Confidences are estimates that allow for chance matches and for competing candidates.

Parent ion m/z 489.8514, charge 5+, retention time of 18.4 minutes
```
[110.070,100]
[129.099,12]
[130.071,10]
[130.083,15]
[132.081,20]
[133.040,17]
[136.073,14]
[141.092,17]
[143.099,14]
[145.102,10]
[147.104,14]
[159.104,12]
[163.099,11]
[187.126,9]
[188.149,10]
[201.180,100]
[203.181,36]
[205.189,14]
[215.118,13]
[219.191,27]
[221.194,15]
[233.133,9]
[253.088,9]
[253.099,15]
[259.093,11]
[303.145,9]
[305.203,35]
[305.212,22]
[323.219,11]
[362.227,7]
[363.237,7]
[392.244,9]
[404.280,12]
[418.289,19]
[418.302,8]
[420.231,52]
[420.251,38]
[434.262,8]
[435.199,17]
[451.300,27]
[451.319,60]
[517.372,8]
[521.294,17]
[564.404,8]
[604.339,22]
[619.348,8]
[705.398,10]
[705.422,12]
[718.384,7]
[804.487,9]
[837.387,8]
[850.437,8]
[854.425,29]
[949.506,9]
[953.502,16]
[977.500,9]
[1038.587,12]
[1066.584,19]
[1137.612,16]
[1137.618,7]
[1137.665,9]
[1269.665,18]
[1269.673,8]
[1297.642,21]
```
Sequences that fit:
#1 [+304.2054]-DYRDVLAC[+57.0215]VHDGC[+57.0215]EK[+304.2054] 90%
Molecular formula: C89[13C]14H165N29[15N]2O33S2
Calculated monoisotopic mass: 2444.2038 Da
Error: +6.9 ppm
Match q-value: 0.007
Observed mass: 2444.221 Da
Order not fixed by the main ion series: D1-D4, V9-E14
Peak identities: 110.07 [imm(H)] | 136.07 [imm(Y)] | 305.21 [tag ion] | 392.24 [a1] | 435.20 [int(YRD)] | 451.32 [y1] | 854.43 [b4] | 953.50 [b5] | 1038.59 [a6] | 1066.58 [b6] | 1137.62 [b7] | 1297.64 [b8]

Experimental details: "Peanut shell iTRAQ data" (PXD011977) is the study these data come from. The sample analysed here came from Arachis hypogaea. Experimental condition: run type: fraction series; material: shell; extract: high-pH reversed-phase peptide fraction; itraq channels: mixed treatment conditions. Enzymatic digestion was performed using trypsin. Acquisition instrument: TripleTOF 5600.